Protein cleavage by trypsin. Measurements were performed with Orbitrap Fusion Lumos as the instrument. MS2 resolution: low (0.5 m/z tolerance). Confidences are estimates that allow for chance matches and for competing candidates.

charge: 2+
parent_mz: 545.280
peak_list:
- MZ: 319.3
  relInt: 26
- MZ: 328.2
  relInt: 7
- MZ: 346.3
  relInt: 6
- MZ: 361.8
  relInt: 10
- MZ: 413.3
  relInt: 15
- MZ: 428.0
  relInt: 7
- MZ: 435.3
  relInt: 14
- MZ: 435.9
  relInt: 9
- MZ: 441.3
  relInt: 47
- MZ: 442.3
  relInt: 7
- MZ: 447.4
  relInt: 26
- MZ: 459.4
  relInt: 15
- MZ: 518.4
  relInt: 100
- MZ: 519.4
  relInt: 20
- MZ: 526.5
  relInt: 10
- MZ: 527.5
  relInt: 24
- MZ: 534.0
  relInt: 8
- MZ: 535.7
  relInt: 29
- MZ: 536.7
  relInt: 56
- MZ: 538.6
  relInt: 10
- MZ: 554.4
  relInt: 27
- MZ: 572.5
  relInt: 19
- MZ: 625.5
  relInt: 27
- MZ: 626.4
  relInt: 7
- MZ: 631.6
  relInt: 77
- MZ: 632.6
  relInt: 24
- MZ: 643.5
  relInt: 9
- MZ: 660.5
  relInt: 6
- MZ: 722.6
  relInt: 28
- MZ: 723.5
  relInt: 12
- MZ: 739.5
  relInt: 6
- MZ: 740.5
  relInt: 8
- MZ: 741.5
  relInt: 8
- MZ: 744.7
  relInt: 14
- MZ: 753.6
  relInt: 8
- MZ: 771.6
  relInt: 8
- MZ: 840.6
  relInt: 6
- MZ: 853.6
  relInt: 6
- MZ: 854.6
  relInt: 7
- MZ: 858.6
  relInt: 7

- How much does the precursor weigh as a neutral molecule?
  From (m/z − 1.00728) × 2 we get 1088.545 Da.

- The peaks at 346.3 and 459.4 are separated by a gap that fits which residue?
  A difference of 113.1 is observed; it matches leucine or isoleucine (L/I), residue mass 113.1.

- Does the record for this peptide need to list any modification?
  None to report.

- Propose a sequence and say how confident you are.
  - ESEIIAQSGR, probability 99%

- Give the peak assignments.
  y3 at 319.3, b3-H2O at 328.2, b3 at 346.3, b4-H2O at 441.3, y4 at 447.4, b4 at 459.4, y5 at 518.4, y5 13C at 519.4, parent-H2O^2 at 536.7, b5-H2O at 554.4, b5 at 572.5, b6-H2O at 625.5, b6-H2O 13C at 626.4, y6 at 631.6, y6 13C at 632.6, b6 at 643.5, y7 at 744.7, b7-H2O at 753.6, b7 at 771.6, b8-H2O at 840.6, b8 at 858.6